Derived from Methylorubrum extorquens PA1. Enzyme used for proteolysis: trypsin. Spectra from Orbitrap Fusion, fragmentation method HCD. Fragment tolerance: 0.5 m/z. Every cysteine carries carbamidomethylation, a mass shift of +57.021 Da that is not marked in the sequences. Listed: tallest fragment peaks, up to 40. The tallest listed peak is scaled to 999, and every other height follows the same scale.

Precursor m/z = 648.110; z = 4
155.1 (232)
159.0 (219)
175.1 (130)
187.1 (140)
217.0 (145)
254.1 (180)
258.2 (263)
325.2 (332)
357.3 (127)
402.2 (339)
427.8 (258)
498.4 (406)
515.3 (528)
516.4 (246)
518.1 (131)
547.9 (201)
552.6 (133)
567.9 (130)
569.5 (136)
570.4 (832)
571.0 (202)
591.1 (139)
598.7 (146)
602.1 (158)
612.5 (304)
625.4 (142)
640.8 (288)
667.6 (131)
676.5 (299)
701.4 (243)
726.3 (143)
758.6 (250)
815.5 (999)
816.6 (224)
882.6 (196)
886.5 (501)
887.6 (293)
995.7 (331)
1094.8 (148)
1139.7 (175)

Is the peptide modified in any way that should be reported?
No, none.

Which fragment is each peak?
{"y1": 175.1, "y3": 402.2, "y4": 515.3, "y4 2+": 258.2, "y5": 701.4, "y6": 758.6, "y7": 815.5, "y8": 886.5, "y11": 1139.7, "y11 2+": 570.4, "b2": 217.0, "b8": 882.6, "b9": 995.7, "b9 2+": 498.4, "b10 2+": 547.9, "b11 2+": 612.5, "b12 2+": 640.8, "b13 2+": 676.5, "b14 2+": 726.3, "b13-H2O 2+": 667.6, "b22 2+ or b10": 1094.8, "imm. W": 159.0, "y4 isotope": 516.4, "y7 isotope": 816.6, "y8 isotope": 887.6}

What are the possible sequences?
TDPERGLILVEGAVPGVAGGWIQVR
Reliability: almost certain
Other candidates: none in contention

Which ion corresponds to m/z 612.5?
The m/z 612.5 peak is b11 2+, meaning the first 11 residues (TDPERGLILVE), charge 2+.

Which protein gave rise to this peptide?
Large ribosomal subunit protein uL3 (rplC, A9W4Q1), residues 181 to 205.